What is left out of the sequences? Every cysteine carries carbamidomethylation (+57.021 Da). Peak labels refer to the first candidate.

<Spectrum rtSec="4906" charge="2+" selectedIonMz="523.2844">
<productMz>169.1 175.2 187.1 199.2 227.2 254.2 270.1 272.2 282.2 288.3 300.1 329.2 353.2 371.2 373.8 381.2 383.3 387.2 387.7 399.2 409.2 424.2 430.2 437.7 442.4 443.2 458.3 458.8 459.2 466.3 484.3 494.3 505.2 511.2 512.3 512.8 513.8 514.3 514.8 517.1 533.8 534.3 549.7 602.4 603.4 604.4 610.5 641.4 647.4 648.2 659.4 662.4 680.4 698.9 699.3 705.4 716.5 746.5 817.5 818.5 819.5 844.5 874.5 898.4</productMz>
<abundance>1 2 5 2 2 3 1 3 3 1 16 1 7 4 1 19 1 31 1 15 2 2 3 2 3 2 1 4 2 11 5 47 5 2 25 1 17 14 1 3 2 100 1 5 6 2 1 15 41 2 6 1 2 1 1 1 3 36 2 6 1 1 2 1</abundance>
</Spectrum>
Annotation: 387.2 [y3+ +PDR]; 534.3 [y4+ +F]; 647.4 [y5+ +I]; 746.5 [y6+ +V]; 430.2 [y7++ +I]; 458.8 [y8++ +G]; 187.1 [b2+ +EG]; 300.1 [b3+ +I]; 399.2 [b4+ +V]; 512.3 [b5+ +I]; 659.4 [b6+ +F]; 282.2 [b3-H2O+]; 381.2 [b4-H2O+]; 494.3 [b5-H2O+]; 641.4 [b6-H2O+]; 371.2 [a4+]; 484.3 [a5+]; 513.8 [p-H2O++]
Interpretation: EGIVIFPDR (confidence 99%)
Molecular formula: C48H76N12O14
Calculated mass: 1044.5604 Da
Intensity explained: 76%
Source protein: Cation-transporting P-type ATPase N-terminal domain-containing protein (AB1Y20_012742, A0AB34IM98)
Protein positions: 743-751
Species: Prymnesium parvum

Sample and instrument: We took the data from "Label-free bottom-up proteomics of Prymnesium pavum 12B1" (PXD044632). The biological source of the sample is Prymnesium parvum. Recorded for this sample: strain: 12B1; material: lyophilized cell pellet; extract: tryptic peptides (urea/SDS lysate). Enzyme: trypsin. Fragmentation was carried out by CID, with Orbitrap Fusion as the instrument. Fragment tolerance: 0.5 m/z.